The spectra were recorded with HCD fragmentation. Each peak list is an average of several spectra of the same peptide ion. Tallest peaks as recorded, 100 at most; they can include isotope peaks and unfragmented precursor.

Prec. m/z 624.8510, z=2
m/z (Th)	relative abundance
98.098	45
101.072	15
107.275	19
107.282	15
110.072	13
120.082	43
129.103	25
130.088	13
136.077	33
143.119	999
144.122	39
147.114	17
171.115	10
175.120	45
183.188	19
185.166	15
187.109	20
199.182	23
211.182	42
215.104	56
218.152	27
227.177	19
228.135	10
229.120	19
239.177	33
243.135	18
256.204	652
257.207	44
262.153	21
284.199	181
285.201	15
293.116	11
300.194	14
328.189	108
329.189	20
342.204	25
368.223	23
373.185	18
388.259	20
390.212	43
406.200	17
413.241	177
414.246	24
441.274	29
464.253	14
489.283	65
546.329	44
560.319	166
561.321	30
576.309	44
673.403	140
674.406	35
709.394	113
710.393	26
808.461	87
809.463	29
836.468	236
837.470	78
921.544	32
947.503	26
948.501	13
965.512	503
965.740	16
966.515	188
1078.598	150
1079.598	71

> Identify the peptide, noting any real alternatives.
[Carbamidomethyl]-ILEYLAVQSR
Match confidence: 99%

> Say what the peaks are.
- Q immonium, 101.072
- Y immonium, 136.077
- a_1+, 143.119
- a_1+ 13C, 144.122
- b_1+, 171.115
- y_1+, 175.120
- internal VQ, 228.135
- internal LE, 243.135
- a_2+, 256.204
- a_2+ 13C, 257.207
- y_2+, 262.153
- b_2+, 284.199
- b_2+ 13C, 285.201
- internal EY, 293.116
- y_3-NH3+, 373.185
- y_3+, 390.212
- internal LEY, 406.200
- b_3+, 413.241
- b_3+ 13C, 414.246
- y_4+, 489.283
- y_5+, 560.319
- y_5+ 13C, 561.321
- b_4+, 576.309
- y_6+, 673.403
- y_6+ 13C, 674.406
- y_7+, 836.468
- y_7+ 13C, 837.470
- y_8-H2O+, 947.503
- y_8-H2O+ 13C, 948.501
- y_8+, 965.512
- y_8+ 13C, 966.515
- y_9+, 1078.598
- y_9+ 13C, 1079.598

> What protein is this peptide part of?
Lon protease (lon, P0A9M0), residues 334 to 343.